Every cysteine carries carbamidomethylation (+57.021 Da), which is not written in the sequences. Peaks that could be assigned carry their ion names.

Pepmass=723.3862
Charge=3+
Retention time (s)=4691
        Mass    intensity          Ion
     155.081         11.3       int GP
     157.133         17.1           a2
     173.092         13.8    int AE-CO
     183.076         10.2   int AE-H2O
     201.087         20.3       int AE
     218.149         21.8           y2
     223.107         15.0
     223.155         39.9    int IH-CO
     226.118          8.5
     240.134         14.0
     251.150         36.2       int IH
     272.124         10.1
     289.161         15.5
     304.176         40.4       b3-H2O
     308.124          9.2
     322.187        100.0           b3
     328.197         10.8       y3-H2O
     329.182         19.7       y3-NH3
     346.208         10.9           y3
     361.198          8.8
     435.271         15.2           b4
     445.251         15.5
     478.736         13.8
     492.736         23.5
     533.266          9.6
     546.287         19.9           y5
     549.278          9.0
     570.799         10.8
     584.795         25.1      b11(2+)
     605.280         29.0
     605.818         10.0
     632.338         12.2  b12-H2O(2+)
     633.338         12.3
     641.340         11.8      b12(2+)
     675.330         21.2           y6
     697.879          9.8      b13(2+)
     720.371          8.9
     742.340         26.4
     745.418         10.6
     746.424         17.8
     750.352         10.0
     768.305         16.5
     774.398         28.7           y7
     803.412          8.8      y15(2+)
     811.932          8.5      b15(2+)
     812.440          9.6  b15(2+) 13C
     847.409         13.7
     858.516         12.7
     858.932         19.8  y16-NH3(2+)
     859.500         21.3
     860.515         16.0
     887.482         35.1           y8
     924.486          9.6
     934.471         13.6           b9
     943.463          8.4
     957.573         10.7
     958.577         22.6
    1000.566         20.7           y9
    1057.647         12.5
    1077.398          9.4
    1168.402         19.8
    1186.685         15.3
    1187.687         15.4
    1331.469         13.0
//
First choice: AIHIQAENGPHLLVEAEQAK
Match confidence: 99%
Modified residues: none | Elemental formula: C95H154N28O30 | Monoisotopic mass: 2167.1386 Da | Mass error: -0.8 ppm | Intensity explained: 55% | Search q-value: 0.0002 | Source protein: Hyaluronan and proteoglycan link protein 1 (HAPLN1, P10915) | Protein positions: 29-48 | Taxon: Homo sapiens

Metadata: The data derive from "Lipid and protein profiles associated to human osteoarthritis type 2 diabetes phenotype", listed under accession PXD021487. The sample material stems from Homo sapiens. Human articular cartilage from osteoarthritis patients with or without type 2 diabetes was profiled to find protein (and lipid) differences linked to the metabolic osteoarthritis/diabetes phenotype. The proteomic part uses label-free shotgun LC-MS/MS of cartilage digests. The sample: material: cartilage tissue; clinical group: osteoarthritis; extract: tryptic peptide digest. The peptides result from digestion with trypsin. The measurements used Q Exactive as the mass spectrometer and HCD for fragmentation.